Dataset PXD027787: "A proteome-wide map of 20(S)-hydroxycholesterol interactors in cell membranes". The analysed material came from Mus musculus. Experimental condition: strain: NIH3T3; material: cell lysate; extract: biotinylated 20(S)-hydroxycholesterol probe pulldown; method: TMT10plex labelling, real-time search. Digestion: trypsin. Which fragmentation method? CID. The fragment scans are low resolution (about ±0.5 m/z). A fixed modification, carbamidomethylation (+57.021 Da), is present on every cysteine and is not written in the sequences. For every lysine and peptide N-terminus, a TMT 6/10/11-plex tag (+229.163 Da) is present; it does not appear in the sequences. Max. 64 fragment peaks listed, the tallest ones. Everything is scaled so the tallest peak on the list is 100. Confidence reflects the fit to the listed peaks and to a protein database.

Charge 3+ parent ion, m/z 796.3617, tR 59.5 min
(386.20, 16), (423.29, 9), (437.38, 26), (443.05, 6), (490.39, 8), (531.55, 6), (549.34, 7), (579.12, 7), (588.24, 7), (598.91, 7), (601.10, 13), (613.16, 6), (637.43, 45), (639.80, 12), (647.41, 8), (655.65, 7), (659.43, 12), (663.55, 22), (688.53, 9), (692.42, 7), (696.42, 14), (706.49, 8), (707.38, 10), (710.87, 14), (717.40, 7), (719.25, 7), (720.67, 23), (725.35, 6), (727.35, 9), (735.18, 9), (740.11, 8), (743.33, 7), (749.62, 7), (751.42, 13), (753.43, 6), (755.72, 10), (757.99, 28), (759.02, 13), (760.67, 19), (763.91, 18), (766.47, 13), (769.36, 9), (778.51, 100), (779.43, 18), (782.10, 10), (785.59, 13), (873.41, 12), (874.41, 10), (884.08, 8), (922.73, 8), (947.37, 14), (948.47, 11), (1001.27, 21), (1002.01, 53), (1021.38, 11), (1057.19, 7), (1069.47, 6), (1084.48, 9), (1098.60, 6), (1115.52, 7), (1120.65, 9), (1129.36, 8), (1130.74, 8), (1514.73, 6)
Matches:
1. RETGAEPPEAGDCEASDGPGR (confidence 0.90)
Calculated monoisotopic mass: 2386.0658 Da | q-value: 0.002 | Species: Mus musculus | Precursor neutral mass: 2386.063 Da | Stretches of unproven order: R1-E6, P7-E9, G11-D12, C13-E14, S16-R21
Fragment annotation:
386.20 → y4 or b1
437.38 → b6++
588.24 → y6
598.91 → b9++
659.43 → y7
720.67 → b12++
727.35 → b5-NH3
757.99 → y15++
873.41 → b6
1001.27 → y20++ or b17++
1069.47 → b19-H2O++
1120.65 → y11
1514.73 → y15